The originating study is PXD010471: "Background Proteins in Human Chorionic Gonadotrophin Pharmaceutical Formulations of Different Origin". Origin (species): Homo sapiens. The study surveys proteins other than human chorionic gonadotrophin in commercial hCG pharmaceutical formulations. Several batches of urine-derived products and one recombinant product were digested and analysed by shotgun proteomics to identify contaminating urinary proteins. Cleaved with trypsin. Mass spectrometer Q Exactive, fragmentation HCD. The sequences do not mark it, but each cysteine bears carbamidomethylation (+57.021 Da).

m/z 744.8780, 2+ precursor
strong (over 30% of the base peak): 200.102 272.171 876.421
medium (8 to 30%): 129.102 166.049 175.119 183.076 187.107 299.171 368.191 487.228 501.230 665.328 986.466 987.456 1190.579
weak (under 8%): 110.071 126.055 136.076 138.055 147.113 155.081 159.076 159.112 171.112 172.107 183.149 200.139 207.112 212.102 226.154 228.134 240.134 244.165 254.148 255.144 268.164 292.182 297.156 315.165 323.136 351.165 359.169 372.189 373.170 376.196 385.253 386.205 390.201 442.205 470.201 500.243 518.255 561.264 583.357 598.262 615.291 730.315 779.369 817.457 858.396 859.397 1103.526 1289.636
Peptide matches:
  AQVSVQPNFQQDK (99%)
Mods: none | Chemical formula: C64H101N19O22 | Calculated monoisotopic mass: 1487.7369 Da | Matched intensity: 66% | Bonds covered: 9 of 12 | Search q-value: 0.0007 | Protein's organism: Homo sapiens | Precursor neutral mass: 1487.741 Da
Fragment annotation: 129.102: y1-H2O; 147.113: y1; 159.112: int. VS-CO; 172.107: a2; 183.076: b2-NH3; 187.107: int. VS; 200.102: b2; 200.139: int. QV-CO; 212.102: int. PN; 228.134: int. QV; 297.156: int. QVS-H2O; 299.171: b3; 315.165: int. QVS; 359.169: int. PNF; 368.191: b4-H2O; 372.189: y3-H2O; 373.170: y3-NH3; 386.205: b4; 390.201: y3; 487.228: int. QPNF; 500.243: y4-H2O; 501.230: y4-NH3; 518.255: y4; 615.291: int. PNFQQ; 665.328: y5; 730.315: int. PNFQQD; 779.369: y6; 858.396: y7-H2O; 859.397: y7-NH3; 876.421: y7; 986.466: y8-H2O; 987.456: y8-NH3; 1190.579: y10; 1289.636: y11